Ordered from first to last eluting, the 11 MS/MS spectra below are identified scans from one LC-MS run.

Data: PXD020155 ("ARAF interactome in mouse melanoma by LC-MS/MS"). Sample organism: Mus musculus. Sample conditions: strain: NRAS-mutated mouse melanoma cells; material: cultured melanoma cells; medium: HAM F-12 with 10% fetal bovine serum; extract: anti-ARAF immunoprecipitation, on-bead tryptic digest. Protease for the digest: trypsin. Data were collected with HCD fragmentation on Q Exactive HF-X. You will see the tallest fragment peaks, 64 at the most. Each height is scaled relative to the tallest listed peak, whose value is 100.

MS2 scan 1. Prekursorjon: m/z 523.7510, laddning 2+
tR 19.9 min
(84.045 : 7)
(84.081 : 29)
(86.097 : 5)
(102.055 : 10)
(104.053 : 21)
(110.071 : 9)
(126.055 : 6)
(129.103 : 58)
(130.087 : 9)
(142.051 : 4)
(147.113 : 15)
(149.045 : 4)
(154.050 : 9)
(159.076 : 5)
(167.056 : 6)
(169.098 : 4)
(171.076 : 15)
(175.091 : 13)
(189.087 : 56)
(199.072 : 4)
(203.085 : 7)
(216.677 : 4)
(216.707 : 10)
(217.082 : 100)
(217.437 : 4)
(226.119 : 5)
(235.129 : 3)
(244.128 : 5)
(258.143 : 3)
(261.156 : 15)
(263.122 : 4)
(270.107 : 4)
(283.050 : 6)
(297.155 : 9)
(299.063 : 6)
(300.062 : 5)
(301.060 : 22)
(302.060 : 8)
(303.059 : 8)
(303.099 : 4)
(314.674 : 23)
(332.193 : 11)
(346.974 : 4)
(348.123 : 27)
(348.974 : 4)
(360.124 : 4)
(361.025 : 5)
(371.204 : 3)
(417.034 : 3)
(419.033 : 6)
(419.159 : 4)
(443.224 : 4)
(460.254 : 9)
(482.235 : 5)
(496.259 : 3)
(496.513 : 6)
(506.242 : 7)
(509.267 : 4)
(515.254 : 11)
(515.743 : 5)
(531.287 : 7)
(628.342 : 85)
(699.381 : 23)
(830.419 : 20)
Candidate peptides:
- SEMAPAQGQK 99%
Protein match: Ribosome-binding protein 1 (Rrbp1, Q99PL5)
Protein positions: 803-812
Residues the ladder does not order: S1-E2, G8-Q9
Fragment matches: Imm-E-H2O = 84.045 | Imm-K-NH3 = 84.081 | Imm-E = 102.055 | Imm-M = 104.053 | y1-H2O = 129.103 | y1-NH3 = 130.087 | y1 = 147.113 | int. AP = 169.098 | int. MA-CO = 175.091 | a2 = 189.087 | b2-H2O = 199.072 | int. MA = 203.085 | b2 = 217.082 | y2-NH3 = 258.143 | int. PAQ = 297.155 | y6++ = 314.674 | y3 = 332.193 | b3 = 348.123 | b4 = 419.159 | y4-NH3 = 443.224 | y4 = 460.254 | int. PAQGQ = 482.235 | y5 = 531.287 | y6 = 628.342 | y7 = 699.381 | y8 = 830.419

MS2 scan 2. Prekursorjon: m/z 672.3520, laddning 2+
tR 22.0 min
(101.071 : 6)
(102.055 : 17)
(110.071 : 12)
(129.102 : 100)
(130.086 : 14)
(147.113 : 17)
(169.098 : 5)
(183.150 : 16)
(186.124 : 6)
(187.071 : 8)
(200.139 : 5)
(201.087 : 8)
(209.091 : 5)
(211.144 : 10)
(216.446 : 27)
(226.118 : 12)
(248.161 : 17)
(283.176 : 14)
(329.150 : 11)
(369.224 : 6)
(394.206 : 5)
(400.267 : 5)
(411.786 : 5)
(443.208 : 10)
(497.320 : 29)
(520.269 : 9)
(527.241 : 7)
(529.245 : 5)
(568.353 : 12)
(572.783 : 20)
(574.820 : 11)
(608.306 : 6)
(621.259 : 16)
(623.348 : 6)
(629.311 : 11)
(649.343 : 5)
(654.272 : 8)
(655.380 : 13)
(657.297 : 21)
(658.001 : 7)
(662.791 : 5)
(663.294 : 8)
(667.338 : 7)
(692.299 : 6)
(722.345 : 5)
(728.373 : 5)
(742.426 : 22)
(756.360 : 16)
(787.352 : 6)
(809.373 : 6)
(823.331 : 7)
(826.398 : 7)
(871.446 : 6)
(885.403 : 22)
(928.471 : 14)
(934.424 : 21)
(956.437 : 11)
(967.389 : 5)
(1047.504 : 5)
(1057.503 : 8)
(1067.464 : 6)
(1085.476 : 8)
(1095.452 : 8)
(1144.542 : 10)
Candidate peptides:
- KAPIFTSEHGEK 99%
Protein match: Cytoplasmic protein NCK2 (Nck2, O55033)
Protein positions: 361-372
Residues the ladder does not order: T6-E11
Fragment matches: Imm-E = 102.055 | Imm-H = 110.071 | y1-H2O = 129.102 | y1-NH3 = 130.086 | y1 = 147.113 | b2 = 200.139 | y10++ = 572.783 | y11++ = 608.306 | y7 = 787.352 | y8 = 934.424 | y9 = 1047.504 | y10 = 1144.542

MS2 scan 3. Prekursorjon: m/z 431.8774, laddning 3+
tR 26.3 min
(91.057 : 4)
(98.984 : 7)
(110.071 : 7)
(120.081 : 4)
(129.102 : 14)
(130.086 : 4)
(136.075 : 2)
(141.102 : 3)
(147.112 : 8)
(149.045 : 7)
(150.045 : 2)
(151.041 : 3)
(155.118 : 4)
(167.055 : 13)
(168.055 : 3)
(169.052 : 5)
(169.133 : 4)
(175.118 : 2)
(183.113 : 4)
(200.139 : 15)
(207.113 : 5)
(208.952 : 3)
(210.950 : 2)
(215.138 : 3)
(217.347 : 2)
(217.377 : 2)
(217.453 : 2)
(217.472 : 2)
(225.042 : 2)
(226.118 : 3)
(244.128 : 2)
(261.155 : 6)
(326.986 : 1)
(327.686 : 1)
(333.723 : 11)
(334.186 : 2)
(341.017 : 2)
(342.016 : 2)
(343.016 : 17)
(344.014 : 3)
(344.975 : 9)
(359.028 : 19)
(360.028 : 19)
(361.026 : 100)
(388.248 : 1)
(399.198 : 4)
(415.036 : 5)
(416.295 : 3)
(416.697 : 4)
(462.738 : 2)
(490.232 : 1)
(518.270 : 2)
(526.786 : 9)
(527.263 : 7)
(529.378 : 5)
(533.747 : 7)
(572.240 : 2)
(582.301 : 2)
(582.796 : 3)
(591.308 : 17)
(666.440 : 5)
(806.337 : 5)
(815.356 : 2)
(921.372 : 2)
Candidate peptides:
- NISFGRDQDNK 90%
Residues the ladder does not order: N1-I2, G5-D9
Fragment matches: Imm-F = 120.081 | y1-H2O = 129.102 | y1-NH3 = 130.086 | y1 = 147.112 | a2 = 200.139 | y2-NH3 = 244.128 | y2 = 261.155 | y7++ = 416.697 | y8++ = 490.232 | y9++ = 533.747 | y7-NH3 = 815.356

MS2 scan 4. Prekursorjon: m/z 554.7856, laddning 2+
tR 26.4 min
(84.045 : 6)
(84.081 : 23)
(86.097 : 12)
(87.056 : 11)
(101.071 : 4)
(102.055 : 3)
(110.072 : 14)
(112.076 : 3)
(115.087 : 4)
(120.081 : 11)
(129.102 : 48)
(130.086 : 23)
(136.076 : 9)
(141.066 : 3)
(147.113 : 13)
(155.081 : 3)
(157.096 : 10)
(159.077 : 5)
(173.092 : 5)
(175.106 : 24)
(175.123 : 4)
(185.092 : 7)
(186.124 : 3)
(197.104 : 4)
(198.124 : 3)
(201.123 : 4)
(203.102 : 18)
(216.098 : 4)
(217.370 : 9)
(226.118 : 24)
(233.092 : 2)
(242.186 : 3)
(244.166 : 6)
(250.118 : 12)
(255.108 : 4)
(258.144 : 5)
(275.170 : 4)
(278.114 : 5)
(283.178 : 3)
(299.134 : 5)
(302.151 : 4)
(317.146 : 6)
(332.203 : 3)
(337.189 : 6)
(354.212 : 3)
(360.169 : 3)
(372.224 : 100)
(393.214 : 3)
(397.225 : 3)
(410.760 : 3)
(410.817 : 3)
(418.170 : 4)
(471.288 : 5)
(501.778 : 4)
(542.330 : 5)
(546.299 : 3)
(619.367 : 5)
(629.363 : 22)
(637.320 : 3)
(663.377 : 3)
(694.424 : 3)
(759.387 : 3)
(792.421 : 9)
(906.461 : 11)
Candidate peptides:
- TTNYSAVPQK 99%
Protein match: Zinc finger CCCH domain-containing protein 14 (Zc3h14, Q8BJ05)
Protein positions: 369-378
Residues the ladder does not order: none
Fragment matches: Imm-Q-NH3 = 84.045 | Imm-K-NH3 = 84.081 | Imm-N = 87.056 | Imm-Q = 101.071 | y1-H2O = 129.102 | y1-NH3 = 130.086 | Imm-Y = 136.076 | int. SA-H2O = 141.066 | y1 = 147.113 | int. SA = 159.077 | a2 = 175.106 | b2-H2O = 185.092 | int. PQ-CO = 198.124 | b2 = 203.102 | int. TN = 216.098 | int. PQ = 226.118 | int. NY-CO = 250.118 | y2-NH3 = 258.144 | y2 = 275.170 | int. NY = 278.114 | b3-H2O = 299.134 | b3 = 317.146 | y3-H2O = 354.212 | y3 = 372.224 | y4 = 471.288 | y5 = 542.330 | y6 = 629.363 | y7 = 792.421 | y8 = 906.461

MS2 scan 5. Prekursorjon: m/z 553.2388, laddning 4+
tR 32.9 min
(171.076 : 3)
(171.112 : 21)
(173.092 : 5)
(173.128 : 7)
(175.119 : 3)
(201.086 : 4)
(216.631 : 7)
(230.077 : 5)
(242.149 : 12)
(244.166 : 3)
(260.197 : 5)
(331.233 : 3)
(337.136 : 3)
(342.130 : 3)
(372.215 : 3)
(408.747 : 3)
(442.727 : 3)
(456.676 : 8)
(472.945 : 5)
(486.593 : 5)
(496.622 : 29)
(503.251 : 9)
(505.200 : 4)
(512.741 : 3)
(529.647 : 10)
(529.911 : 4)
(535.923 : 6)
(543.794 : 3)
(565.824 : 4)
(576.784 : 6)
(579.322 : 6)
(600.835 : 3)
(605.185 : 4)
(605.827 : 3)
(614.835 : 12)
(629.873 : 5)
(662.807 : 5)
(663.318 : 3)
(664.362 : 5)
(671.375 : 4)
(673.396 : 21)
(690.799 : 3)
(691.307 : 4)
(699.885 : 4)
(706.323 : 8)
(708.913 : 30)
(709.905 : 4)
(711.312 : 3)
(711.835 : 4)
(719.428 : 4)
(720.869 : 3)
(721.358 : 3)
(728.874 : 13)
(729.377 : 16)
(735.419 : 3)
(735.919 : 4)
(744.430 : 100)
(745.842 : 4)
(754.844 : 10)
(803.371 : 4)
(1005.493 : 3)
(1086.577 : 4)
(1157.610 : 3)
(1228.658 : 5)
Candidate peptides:
- NDMDEPPSGDFGGDEEKSRK 90%
Protein match: Chromodomain-helicase-DNA-binding protein 4 (Chd4, Q6PDQ2)
Protein positions: 571-590
Residues the ladder does not order: N1-D2, M3-E5, G9-D10, G12-K20
Fragment matches: b2 = 230.077 | y9++ = 503.251 | y15+++ = 535.923 | y10++ = 576.784 | b5 = 605.185 | y12++ = 662.807 | y13++ = 706.323 | y14-H2O++ = 745.842 | y14++ = 754.844 | y15++ = 803.371 | y9 = 1005.493

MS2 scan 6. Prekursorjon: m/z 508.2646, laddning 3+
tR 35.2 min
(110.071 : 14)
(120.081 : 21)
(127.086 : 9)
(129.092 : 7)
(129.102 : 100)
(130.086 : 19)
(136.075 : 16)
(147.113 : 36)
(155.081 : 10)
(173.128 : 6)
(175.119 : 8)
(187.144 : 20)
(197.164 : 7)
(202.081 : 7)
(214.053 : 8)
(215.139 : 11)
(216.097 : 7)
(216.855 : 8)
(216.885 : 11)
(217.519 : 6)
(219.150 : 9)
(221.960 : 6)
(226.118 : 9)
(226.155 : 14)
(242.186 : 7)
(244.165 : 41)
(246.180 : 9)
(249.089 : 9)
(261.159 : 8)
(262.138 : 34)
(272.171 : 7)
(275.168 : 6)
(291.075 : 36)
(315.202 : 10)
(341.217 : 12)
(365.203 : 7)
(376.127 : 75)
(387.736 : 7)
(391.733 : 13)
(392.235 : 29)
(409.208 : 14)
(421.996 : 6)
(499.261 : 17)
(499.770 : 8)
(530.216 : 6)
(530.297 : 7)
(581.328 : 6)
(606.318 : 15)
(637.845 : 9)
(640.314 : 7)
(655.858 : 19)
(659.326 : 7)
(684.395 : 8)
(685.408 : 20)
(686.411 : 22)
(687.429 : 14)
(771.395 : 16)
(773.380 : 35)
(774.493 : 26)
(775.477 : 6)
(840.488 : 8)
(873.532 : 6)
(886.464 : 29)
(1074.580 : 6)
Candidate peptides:
- TM[+15.9949]NSEAVSGLKIEK 90%
Protein match: Tudor domain-containing protein 3 (Tdrd3, Q91W18)
Protein positions: 553-566
Residues the ladder does not order: T1-M2, N3-A6, G9-E13
Fragment matches: y1-H2O = 129.102 | y1-NH3 = 130.086 | y1 = 147.113 | b2 = 249.089 | y7++ = 387.736 | y12++ = 637.845 | y6 = 687.429 | y8 = 873.532

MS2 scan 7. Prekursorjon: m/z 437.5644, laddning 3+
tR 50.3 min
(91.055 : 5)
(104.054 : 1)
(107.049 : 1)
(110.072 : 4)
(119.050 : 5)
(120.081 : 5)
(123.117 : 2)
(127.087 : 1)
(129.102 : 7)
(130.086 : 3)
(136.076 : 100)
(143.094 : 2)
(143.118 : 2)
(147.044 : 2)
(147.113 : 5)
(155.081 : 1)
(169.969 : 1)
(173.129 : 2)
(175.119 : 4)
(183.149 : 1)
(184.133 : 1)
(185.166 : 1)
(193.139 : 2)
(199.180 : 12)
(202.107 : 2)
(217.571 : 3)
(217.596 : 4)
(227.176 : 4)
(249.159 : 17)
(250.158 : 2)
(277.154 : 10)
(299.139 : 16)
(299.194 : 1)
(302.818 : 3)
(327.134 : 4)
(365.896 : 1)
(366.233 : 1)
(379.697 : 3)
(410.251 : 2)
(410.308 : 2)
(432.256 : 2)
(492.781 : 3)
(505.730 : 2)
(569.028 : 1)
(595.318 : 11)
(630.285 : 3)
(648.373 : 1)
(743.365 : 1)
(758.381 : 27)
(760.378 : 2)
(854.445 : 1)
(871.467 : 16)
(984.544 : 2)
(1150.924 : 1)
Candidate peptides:
- YYLLYYREK 99%
Protein match: Protein-L-isoaspartate O-methyltransferase domain-containing protein 2 (Pcmtd2, Q8BHD8)
Protein positions: 351-359
Residues the ladder does not order: R7-E8
Fragment matches: y1-H2O = 129.102 | y1-NH3 = 130.086 | Imm-Y = 136.076 | y1 = 147.113 | int. LL-CO = 199.180 | int. LL = 227.176 | int. YL-CO = 249.159 | int. YL = 277.154 | a2 = 299.139 | b2 = 327.134 | y5++ = 379.697 | y3 = 432.256 | y7++ = 492.781 | y4 = 595.318 | y5 = 758.381 | y6-NH3 = 854.445 | y6 = 871.467 | y7 = 984.544

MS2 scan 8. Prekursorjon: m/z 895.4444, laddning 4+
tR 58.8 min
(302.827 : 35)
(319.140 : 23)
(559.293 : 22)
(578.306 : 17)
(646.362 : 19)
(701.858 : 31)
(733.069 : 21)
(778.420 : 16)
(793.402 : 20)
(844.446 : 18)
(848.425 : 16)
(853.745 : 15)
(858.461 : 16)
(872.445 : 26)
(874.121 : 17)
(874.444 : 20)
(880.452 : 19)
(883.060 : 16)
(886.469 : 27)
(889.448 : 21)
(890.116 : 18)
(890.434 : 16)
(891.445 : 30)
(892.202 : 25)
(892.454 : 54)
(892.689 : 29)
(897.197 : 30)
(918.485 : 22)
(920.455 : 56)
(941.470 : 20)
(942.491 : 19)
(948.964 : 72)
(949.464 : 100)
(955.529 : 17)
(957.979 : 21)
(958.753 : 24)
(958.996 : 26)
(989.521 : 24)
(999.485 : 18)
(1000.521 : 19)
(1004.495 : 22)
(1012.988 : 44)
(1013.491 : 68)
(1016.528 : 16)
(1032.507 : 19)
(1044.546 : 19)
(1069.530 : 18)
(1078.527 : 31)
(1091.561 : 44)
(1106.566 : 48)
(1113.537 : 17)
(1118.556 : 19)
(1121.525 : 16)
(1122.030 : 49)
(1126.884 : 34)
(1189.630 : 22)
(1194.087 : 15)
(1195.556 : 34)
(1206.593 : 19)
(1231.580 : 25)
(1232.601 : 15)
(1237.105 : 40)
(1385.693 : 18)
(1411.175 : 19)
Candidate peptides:
- TVPGAHPVPVYAFSMQGPTYREEASQTVGSMKR 90%
Protein match: Protein PML (Pml, Q60953)
Protein positions: 455-487
Residues the ladder does not order: T1-V2, P3-V10, Y11-A12, P18-S25, T27-V28, G29-R33
Fragment matches: y8+++ = 302.827 | int. PGAHPV = 559.293 | y5 = 578.306 | y7 = 778.420 | y8-NH3 = 889.448 | y16++ = 920.455 | y17++ = 948.964 | y17++ 13C = 949.464 | b10 = 955.529 | y18-NH3++ = 1004.495 | y18++ = 1012.988 | y18++ 13C = 1013.491 | y19++ = 1078.527 | y20++ = 1122.030 | y31+++ = 1126.884 | b12 = 1189.630 | y21++ = 1195.556

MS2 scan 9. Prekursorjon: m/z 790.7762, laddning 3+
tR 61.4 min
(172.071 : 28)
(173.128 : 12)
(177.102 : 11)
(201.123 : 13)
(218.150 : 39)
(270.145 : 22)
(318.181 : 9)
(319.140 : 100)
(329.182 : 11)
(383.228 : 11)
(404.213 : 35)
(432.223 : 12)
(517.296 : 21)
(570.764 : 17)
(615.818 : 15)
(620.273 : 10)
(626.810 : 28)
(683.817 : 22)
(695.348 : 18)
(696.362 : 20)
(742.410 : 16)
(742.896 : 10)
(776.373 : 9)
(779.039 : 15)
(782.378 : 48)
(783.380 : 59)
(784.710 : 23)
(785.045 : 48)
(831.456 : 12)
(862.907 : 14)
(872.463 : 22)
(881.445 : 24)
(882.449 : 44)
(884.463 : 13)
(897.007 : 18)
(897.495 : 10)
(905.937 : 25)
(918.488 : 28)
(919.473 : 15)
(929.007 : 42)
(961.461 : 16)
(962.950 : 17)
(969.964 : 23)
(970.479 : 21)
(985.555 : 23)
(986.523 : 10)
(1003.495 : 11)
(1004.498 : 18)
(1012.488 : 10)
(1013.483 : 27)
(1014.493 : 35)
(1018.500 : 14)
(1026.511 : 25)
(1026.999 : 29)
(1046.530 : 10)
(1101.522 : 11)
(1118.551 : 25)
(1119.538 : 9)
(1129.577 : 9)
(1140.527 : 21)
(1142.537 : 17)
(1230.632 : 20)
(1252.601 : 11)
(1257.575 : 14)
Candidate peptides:
- LSSLIILM[+15.9949]PHHVEPLERLEK 90%
Protein match: Serpin H1 (Serpinh1, P19324)
Protein positions: 263-282
Residues the ladder does not order: L1-S2, S3-L4, L7-M8, P9-K20
Fragment matches: a2 = 173.128 | b2 = 201.123 | b3-H2O = 270.145 | y5-NH3++ = 329.182 | b4-H2O = 383.228 | y12++ = 742.410 | y14++ = 872.463 | y15-CH4SO++ = 897.007 | y15++ = 929.007 | y16++ = 985.555

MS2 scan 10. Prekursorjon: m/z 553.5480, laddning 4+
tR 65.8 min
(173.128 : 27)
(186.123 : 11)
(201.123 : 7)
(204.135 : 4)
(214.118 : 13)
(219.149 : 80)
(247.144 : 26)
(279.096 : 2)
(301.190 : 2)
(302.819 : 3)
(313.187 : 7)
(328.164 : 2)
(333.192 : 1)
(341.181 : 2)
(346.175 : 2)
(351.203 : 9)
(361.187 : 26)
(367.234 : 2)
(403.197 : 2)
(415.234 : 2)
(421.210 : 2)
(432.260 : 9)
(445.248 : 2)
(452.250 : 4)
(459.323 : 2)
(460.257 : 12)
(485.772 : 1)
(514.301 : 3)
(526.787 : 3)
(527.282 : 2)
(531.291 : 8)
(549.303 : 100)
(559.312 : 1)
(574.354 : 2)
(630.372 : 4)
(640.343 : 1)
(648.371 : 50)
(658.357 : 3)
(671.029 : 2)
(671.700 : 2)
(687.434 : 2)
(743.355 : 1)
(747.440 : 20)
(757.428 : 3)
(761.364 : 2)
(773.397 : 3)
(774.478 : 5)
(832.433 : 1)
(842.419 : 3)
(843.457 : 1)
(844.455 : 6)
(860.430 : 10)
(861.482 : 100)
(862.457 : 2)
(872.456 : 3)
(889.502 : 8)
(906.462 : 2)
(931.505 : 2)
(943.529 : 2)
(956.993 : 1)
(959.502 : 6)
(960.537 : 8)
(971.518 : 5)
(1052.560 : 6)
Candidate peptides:
- TVVTVREGMSVYDSLDKALK 90%
Protein match: Serine/threonine-protein kinase A-Raf (Araf, P04627)
Protein positions: 31-50
Residues the ladder does not order: T1-V2, V3-V11, K17-K20
Fragment matches: a2 = 173.128 | b2 = 201.123 | y8++ = 445.248 | y4 = 459.323 | y9++ = 526.787 | y5 = 574.354 | y18+++ = 671.029 | y6 = 687.434 | y7 = 774.478 | y8-NH3 = 872.456 | y8 = 889.502 | y9 = 1052.560
Probable second peptide in the scan: FVNVVPTFGK [z=2] - y2 = 204.135 | b2 = 247.144 | y3 = 351.203 | b3 = 361.187 | y4 = 452.250 | b4 = 460.257 | y5 = 549.303 | y6 = 648.371 | y7 = 747.440 | b7 = 757.428 | y8 = 861.482

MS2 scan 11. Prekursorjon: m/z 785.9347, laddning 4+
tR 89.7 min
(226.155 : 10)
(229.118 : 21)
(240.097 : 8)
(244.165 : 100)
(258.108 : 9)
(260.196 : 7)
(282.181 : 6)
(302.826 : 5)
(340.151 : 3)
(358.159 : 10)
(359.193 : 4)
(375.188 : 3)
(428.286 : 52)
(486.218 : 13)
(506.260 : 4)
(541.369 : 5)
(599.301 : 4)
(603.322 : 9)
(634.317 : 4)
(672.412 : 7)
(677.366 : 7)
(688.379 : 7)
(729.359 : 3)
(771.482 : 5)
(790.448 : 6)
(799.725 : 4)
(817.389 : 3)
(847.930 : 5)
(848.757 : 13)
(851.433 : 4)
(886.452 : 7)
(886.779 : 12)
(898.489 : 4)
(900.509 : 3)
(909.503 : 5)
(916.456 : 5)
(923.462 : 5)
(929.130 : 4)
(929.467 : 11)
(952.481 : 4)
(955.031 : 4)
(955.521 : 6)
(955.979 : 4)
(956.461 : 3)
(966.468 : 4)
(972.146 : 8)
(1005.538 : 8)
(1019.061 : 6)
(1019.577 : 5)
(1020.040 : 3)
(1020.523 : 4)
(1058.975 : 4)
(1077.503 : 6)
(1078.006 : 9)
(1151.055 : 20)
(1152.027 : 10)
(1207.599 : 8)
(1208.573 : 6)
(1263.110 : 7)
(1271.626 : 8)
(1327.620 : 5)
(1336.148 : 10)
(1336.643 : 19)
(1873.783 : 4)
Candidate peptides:
- KDNIQAM[+15.9949]VIVPTRELALQVSQICIQVSK 90%
Protein match: Probable ATP-dependent RNA helicase DDX6 (Ddx6, P54823)
Protein positions: 162-189
Residues the ladder does not order: K1-M7, I9-A16, S20-Q21, C23-K28
Fragment matches: y6 = 677.366 | y7 = 790.448 | b7 = 817.389 | b16++ = 898.489 | b8 = 916.456 | b17++ = 955.031 | y9 = 1005.538 | b18++ = 1019.061